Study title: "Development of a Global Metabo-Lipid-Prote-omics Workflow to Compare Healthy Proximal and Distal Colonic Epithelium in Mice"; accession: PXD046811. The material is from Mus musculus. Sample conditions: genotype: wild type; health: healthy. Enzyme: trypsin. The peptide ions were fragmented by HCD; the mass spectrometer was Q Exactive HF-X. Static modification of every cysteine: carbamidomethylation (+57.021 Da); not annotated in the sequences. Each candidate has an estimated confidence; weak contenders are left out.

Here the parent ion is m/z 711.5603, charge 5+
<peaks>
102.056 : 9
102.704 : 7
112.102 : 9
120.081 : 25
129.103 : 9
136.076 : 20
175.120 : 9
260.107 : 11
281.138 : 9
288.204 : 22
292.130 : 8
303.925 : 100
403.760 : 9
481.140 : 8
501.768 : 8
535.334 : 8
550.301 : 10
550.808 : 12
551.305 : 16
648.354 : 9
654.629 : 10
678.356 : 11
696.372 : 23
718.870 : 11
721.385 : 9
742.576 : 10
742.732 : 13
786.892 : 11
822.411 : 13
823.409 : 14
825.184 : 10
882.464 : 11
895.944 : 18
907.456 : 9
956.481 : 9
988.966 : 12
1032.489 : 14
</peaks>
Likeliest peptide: DKHPELPLAVYQVSGEFAMLWHGAQAGAFDLR
Probability: 0.90
Elemental formula: C163H241N43O45S
Theoretical neutral mass: 3552.7612 Da
Mass error: +1.1 ppm
Bonds covered: 11 of 31
Order not shown by the fragments: D1-V10, Y11-Q12, G15-E16, M19-A26, G27-A28, F29-D30
Peak annotations:
ion	m/z
Imm-E	102.056
Imm-F	120.081
Imm-Y	136.076
y1	175.120
y2	288.204
int(YQ)	292.130
y4	550.301
b10^2	550.808
b10^2 iso1	551.305
y6	678.356
b12^2	696.372
y14^2	786.892
y15^2	822.411
b16^2	882.464
y16^2	895.944
y18^2	988.966
y19^2	1032.489